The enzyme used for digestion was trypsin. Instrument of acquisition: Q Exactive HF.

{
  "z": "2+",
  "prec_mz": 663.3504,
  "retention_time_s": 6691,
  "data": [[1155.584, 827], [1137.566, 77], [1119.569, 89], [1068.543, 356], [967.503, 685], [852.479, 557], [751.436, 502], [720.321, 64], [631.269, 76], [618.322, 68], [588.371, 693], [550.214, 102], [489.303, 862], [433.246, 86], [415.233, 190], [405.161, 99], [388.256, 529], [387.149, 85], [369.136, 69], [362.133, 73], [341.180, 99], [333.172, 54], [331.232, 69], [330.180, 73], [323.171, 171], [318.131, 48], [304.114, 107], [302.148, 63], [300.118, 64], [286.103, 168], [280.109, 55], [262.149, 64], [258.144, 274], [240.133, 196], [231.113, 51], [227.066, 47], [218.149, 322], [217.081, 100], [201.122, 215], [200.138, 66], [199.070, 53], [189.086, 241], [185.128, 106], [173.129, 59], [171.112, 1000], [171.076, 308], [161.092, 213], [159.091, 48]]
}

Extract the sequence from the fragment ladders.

With a charge of 2+, the precursor at m/z 663.3504 amounts to 1324.686 Da as a neutral molecule.

y ions: C-terminus first, starting mass water plus a proton (19.018):
y2 218.149: +199.131 = a gap that may be A + K (this step gives no order)
y3 331.232: +113.083 = L/I
y4 388.256: +57.024 = G
y5 489.303: +101.047 = T
y6 588.371: +99.068 = V
y7 751.436: +163.065 = Y
y8 852.479: +101.043 = T
y9 967.503: +115.024 = D
y10 1068.543: +101.040 = T
y11 1155.584: +87.041 = S
From: last y ion; to: whole peptide (MH+); difference: 170.11 = a gap that may be A + V, or G + L/I (this step gives no order)

Here is the b series, read from the N-terminus and starting from a proton (1.007):
b2 171.112: +170.105 = a gap that may be A + V, or G + L/I (this step gives no order)
b3 258.144: +87.032 = S

The steps fix {170.105}STDTYVTGL{199.131}, where a mass stands for residues that they leave open. Leu and Ile weigh the same, so both are written L.

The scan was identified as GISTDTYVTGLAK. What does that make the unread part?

- GI: calculated 170.106, observed 170.105
- AK: calculated 199.132, observed 199.131
The whole peptide comes to 1324.687 Da, against 1324.686 measured.

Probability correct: 0.99
Ion assignments:
  161.092 internal-ST-CO
  171.076 internal-ST-H2O
  171.112 b2
  185.128 internal-LA
  189.086 internal-ST
  199.070 internal-TD-H2O
  200.138 y2-H2O
  201.122 y2-NH3
  217.081 internal-TD
  218.149 y2
  240.133 b3-H2O
  258.144 b3
  286.103 internal-STD-H2O
  300.118 internal-TDT-H2O
  304.114 internal-STD
  318.131 internal-TDT
  331.232 y3
  341.180 b4-H2O
  388.256 y4
  405.161 internal-STDT
  489.303 y5
  588.371 y6
  720.321 b7-H2O
  751.436 y7
  852.479 y8
  967.503 y9
  1068.543 y10
  1137.566 y11-H2O
  1155.584 y11